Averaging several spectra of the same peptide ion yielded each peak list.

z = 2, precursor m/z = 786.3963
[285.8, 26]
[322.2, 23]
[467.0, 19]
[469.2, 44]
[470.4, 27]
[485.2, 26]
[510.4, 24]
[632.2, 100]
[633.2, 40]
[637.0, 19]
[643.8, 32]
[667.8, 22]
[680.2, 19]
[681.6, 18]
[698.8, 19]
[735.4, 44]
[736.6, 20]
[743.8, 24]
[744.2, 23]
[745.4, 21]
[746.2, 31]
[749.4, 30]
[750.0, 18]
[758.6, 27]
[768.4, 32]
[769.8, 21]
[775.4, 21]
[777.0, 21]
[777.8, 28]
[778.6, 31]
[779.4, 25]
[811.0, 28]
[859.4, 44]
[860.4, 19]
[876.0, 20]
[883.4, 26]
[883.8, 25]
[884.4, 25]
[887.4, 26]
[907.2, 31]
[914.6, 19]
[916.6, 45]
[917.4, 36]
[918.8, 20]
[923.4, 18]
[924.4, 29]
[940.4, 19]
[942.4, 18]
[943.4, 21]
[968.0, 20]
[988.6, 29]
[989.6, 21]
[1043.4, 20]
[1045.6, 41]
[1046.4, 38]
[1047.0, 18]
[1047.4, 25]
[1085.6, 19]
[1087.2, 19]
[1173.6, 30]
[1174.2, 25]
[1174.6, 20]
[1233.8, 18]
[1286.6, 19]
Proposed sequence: IGDLQEGNLYFFR
How sure: 0.99
Molecular formula: C73H106N18O21 | Monoisotopic mass: 1570.7780 Da | Matched intensity: 29% | Order taken from the database: I1-D3, N8-L9, F12-R13
Interpreted peaks: 632.2 = y4 | 916.6 = y7 | 469.2 = y3 | 859.4 = y6 | 1045.6 = y8 | 633.2 = y4 iso1 | 643.8 = y10++ | 1173.6 = y9 | 322.2 = y2 | 940.4 = b9 | 1085.6 = b10-H2O | 860.4 = y6 iso1 | 1286.6 = y10 | 923.4 = b9-NH3

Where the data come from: The sample material stems from Danio rerio. Method used for fragmentation: CID. The fragment scans are low resolution (about ±0.5 m/z).